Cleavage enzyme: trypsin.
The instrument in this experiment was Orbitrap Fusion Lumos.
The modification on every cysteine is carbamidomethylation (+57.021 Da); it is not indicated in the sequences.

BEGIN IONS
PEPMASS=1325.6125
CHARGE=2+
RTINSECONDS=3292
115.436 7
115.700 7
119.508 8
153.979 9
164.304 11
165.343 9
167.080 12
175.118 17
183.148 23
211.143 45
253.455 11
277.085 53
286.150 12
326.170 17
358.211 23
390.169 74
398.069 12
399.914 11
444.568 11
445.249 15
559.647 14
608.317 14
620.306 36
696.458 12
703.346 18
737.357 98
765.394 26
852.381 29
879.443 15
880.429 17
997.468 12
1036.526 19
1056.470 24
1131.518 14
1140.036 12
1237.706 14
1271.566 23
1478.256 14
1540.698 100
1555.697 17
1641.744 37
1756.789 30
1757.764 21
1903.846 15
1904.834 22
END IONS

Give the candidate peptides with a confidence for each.
M(ox)EIPLFFDTPTANTGFN(deam)EYAAQR 99%

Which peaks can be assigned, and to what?
175.118,y1
445.249,y4
608.317,y5
737.357,y6
852.381,y7
1056.470,y9
1271.566,y11
1540.698,y14
1641.744,y15
1756.789,y16
1903.846,y17
277.085,b2
390.169,b3
286.150,y2-NH3
326.170,b3-CH4SO
183.148,internal IP-CO
211.143,internal IP
358.211,internal PLF
620.306,internal PLFFD
1904.834,y17 iso1